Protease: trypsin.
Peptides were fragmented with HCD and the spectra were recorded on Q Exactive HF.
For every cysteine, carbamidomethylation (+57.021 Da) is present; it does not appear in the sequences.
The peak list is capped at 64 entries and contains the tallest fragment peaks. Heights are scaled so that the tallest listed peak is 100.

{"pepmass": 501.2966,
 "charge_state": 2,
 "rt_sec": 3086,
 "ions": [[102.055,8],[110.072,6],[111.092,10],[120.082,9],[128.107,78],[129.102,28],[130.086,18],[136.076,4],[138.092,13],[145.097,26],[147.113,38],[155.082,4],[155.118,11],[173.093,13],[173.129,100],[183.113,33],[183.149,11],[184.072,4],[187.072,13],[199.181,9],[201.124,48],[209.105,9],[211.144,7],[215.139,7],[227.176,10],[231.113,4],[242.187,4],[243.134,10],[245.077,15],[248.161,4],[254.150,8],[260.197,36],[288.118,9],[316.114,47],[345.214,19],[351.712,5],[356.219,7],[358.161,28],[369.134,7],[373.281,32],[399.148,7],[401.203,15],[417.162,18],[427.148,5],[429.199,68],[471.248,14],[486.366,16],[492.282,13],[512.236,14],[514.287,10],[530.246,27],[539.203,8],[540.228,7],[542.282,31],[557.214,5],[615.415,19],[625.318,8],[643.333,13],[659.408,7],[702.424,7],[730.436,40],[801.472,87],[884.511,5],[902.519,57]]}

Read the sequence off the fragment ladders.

Since the precursor at m/z 501.2966 has charge 2+, its neutral mass is 1000.579 Da.

The y ladder begins at 19.018 (water plus a proton) and is read from the C-terminus:
y1 147.113: +128.095 = K
y2 260.197: +113.084 = L/I
y3 373.281: +113.084 = L/I
y4 486.366: +113.085 = L/I
y6 730.436: +244.070 = a gap that could be D + E, or M(+15.99) + P
y7 801.472: +71.036 = A
y8 902.519: +101.047 = T
Delta (MH+ - last y): 99.07 = V

That gives VTA[244.070]LLLK; these steps do not settle the rest. L = Leu or Ile.

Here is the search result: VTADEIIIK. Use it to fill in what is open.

244.070 Da is DE, whose residues add up to 244.070.
The whole peptide comes to 1000.580 Da, against 1000.579 measured.

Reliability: high
Interpreted peaks:
y1 147.113
y2 260.197
y3 373.281
y4 486.366
y6 730.436
y7 801.472
y8 902.519
b2 201.124
y1-H2O 129.102
y1-NH3 130.086
y2-H2O 242.187
y8-H2O 884.511
b2-H2O 183.113
b3-H2O 254.150
a2 173.129
internal TA-CO 145.097
internal TA-H2O 155.082
internal TA 173.093
internal AD 187.072
internal II-CO 199.181
internal EI-CO 215.139
internal II 227.176
internal EI 243.134
internal DE 245.077
internal TAD 288.118
internal ADE 316.114
internal EII 356.219
internal DEI 358.161
internal TADE 417.162
internal ADEI 429.199
internal DEII 471.248
imm E 102.055
Another precursor seems to contribute: AHCSTLEPIFPTK (3+, m/z 500.92): b2 209.105, y2 248.161, y3 345.214, b3 369.134, y4 492.282, b5 557.214, y6 702.424